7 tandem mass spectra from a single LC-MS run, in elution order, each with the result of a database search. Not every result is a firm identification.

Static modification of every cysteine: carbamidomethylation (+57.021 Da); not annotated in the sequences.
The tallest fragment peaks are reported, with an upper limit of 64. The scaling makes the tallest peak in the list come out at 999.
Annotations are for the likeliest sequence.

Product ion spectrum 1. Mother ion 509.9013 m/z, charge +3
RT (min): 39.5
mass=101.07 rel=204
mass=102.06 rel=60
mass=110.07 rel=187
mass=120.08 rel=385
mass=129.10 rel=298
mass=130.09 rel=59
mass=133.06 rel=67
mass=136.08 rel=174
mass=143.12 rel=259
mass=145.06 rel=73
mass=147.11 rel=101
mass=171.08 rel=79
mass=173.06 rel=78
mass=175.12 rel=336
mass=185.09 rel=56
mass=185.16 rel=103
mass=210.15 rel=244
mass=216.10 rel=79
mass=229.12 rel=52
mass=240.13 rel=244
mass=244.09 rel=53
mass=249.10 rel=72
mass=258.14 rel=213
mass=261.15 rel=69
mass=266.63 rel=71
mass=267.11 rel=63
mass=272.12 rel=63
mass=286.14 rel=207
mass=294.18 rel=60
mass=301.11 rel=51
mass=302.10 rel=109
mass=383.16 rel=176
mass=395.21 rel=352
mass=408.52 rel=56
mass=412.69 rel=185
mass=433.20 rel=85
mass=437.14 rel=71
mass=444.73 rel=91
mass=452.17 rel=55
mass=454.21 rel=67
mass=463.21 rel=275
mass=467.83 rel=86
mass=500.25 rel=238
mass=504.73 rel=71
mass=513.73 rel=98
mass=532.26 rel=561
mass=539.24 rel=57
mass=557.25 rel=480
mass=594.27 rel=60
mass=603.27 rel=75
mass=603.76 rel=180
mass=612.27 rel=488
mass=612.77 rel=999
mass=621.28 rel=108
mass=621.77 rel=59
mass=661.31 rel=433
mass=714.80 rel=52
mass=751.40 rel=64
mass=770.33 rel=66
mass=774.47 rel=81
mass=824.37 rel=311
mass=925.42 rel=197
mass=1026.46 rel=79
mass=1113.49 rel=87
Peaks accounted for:
- 612.77: y10-NH3^2
- 532.26: y4
- 612.27: y10-H2O^2
- 557.25: y9^2
- 661.31: y5
- 395.21: y3
- 175.12: y1
- 824.37: y6
- 463.21: y7^2
- 258.14: a3
- 286.14: b3
- 101.07: immonium Q
- 925.42: y7
- 110.07: immonium H
- 412.69: y6^2
- 136.08: immonium Y
- 621.28: y10^2
- 513.73: y8^2
- 1113.49: y9
- 1026.46: y8
- 216.10: int. QS
- 173.06: b2
- 145.06: a2
- 249.10: int. EH-H2O
- 266.63: y4^2
- 504.73: y8-H2O^2
- 454.21: y7-H2O^2
- 267.11: int. EH
- 102.06: immonium E
Candidate: DGIQSTTYEHGYR isolated at M+1
Assignment confidence: secure

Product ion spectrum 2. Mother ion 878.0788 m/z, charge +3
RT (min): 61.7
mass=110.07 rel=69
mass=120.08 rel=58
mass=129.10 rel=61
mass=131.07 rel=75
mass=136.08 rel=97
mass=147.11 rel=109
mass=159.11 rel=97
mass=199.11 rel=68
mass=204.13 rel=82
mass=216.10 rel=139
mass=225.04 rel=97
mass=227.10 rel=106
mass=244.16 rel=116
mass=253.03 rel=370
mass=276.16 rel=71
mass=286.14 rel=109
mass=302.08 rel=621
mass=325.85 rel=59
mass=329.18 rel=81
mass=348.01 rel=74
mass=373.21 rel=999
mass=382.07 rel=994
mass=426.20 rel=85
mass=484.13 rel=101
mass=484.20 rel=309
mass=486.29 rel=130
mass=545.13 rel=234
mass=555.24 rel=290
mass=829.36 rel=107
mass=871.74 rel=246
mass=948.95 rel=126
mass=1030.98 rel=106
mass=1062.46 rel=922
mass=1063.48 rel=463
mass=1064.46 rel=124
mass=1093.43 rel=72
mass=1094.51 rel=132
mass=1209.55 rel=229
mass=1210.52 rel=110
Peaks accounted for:
- 373.21: y3
- 484.20: b5-NH3
- 555.24: b6-NH3
- 871.74: parent-NH3^3
- 216.10: b2
- 486.29: y4
- 1064.46: b19-NH3^2
- 286.14: int. LDG
- 147.11: y1
- 136.08: immonium Y
- 426.20: b4-H2O
- 329.18: b3
- 276.16: y2
- 110.07: immonium H
- 129.10: y1-H2O
Candidate: QSLDGAYVVNNHETQNMNELPEK isolated at M+2
Assignment confidence: outside chance
Lower-ranked matches: QSLDGAYVVNNHETQN[Deamidated]MNELPEK isolated at M+1 (outside chance); QSLDGAYVVNN[Deamidated]HETQNMNELPEK isolated at M+1 (outside chance); QSLDGAYVVN[Deamidated]NHETQNMNELPEK isolated at M+1 (outside chance)
Either deamidation, or the instrument picked a heavier isotope.

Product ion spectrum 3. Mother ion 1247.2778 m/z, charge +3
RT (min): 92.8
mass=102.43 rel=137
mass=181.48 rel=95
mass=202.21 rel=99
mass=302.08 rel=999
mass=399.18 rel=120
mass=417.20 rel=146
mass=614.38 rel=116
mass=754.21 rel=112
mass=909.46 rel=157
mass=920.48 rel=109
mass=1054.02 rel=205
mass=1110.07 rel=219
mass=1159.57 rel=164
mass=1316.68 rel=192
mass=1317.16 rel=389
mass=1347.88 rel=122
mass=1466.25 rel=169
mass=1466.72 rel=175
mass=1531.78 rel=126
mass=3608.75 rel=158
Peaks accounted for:
- 1110.07: y22^2
- 1316.68: y27^2
- 1466.72: b29-NH3^2
- 1466.25: y30^2
- 1159.57: y23^2
- 3608.75: y36-NH3
- 417.20: b4
- 399.18: b4-H2O
Candidate: LSSEYVEGNQGGSLVLSDSPQDSTAALKDALSSDVAK isolated at M+1
Assignment confidence: uncertain

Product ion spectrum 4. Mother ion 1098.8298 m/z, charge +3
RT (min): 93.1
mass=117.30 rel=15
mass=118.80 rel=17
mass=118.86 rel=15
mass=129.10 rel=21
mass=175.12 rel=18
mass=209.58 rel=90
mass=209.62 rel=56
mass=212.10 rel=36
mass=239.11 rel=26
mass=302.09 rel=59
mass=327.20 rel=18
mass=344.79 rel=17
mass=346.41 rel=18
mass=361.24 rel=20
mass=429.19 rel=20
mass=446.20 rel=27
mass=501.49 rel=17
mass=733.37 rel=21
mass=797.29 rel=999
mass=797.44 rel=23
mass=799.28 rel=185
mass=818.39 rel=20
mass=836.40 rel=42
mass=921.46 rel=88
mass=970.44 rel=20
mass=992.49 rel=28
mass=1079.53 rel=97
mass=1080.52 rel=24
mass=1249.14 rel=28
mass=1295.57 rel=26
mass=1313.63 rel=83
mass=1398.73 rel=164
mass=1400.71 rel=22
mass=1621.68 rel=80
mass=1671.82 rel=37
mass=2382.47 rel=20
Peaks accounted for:
- 1079.53: y10
- 921.46: y8
- 1313.63: y12
- 1621.68: b15
- 836.40: y15^2
- 1671.82: y15
- 992.49: y9
- 733.37: y6
- 175.12: y1
Candidate: DSSLFTAEDHGSTCIPNFSFSASTSQETIR isolated at M+2
Assignment confidence: uncertain

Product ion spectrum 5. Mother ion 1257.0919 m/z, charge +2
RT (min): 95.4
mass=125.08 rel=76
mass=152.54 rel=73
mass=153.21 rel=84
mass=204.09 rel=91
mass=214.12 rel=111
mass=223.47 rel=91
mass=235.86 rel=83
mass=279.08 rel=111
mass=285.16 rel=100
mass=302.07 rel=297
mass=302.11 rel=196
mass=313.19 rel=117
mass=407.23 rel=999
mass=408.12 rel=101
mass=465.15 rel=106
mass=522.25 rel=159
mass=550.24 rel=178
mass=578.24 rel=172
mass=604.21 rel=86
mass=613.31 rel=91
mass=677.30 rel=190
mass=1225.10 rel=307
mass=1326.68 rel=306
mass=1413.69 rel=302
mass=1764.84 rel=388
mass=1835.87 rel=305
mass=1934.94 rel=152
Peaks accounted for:
- 407.23: y3
- 1764.84: y15
- 1326.68: y11
- 1835.87: y16
- 1413.69: y12
- 677.30: b6
- 550.24: a5
- 578.24: b5
- 522.25: y4
- 1934.94: y17
- 279.08: b2
- 465.15: b4
- 408.12: b3
Candidate: M[Oxidation]MEGIVATSYSPGDKFFIDPYK isolated at M+1
Assignment confidence: uncertain
Lower-ranked matches: MM[Oxidation]EGIVATSYSPGDKFFIDPYK isolated at M+1 (outside chance)
Positional isomers that this scan does not fully resolve.

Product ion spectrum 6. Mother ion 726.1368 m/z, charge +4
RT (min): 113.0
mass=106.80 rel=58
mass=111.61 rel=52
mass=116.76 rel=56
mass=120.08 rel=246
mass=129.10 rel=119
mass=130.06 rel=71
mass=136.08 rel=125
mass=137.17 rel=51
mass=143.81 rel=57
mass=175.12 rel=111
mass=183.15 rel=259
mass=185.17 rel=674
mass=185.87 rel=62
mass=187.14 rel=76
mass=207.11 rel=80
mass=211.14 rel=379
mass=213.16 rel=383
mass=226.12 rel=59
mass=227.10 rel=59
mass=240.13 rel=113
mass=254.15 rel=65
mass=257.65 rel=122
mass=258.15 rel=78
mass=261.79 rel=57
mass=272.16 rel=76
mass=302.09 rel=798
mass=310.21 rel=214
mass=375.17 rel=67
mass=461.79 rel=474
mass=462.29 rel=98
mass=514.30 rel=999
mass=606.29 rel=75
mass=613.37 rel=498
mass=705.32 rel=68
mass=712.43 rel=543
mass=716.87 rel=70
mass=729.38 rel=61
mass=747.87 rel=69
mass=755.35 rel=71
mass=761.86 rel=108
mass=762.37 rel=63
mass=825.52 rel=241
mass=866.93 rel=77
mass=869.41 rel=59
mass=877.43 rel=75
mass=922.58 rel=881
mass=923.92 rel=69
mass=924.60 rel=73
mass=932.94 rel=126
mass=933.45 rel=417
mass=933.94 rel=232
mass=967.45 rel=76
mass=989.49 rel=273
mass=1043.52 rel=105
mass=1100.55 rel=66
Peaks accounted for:
- 514.30: y4
- 922.58: y8
- 185.17: int. LV-CO
- 712.43: y6
- 613.37: y5
- 461.79: y8^2
- 213.16: int. LV
- 211.14: int. LP
- 989.49: b16^2
- 183.15: int. LP-CO
- 825.52: y7
- 310.21: int. PLV
- 932.94: b15^2
- 136.08: immonium Y
- 257.65: y4^2
- 240.13: b2-H2O
- 175.12: y1
- 761.86: b12^2
- 258.15: b2
- 866.93: b14-H2O^2
- 923.92: b15-H2O^2
- 705.32: b11^2
- 375.17: int. NM[Oxidation]I
Candidate: EKIDDEYRVNM[Oxidation]ILDNLPLVVPIER isolated at M+2
Assignment confidence: probable

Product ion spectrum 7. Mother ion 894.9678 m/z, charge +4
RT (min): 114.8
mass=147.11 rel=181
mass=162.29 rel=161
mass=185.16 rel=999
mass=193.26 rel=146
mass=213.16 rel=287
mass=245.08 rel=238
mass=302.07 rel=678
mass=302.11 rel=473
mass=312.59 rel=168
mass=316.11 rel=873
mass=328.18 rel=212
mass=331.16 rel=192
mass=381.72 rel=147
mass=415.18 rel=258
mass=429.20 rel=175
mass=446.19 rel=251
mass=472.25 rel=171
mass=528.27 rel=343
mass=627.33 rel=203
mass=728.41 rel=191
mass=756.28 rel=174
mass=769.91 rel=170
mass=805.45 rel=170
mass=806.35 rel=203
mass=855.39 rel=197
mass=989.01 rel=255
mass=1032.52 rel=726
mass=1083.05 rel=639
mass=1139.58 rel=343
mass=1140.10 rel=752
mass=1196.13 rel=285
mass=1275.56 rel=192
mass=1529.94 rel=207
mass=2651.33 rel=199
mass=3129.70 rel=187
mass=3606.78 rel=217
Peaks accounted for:
- 185.16: a2
- 316.11: int. DEA
- 1032.52: y19^2
- 1083.05: y20^2
- 528.27: b5
- 1139.58: y21^2
- 213.16: b2
- 1196.13: y22^2
- 415.18: int. DEAV
- 989.01: y18^2
- 245.08: int. DE
- 328.18: b3
- 627.33: b6
- 331.16: int. VSSG
- 728.41: y6
- 147.11: y1
Candidate: VLDEAVSSGVDIILTSGGVSMGDRDFVKPLLEEK isolated at M+1
Assignment confidence: probable

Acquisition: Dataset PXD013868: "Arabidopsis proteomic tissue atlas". Sample origin: Arabidopsis thaliana. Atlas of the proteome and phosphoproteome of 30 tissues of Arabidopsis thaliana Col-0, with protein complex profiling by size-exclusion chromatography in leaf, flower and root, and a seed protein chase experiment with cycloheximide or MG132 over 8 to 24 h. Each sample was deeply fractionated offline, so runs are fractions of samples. Proteins were cut into peptides with trypsin. Measured on Q Exactive HF (HCD).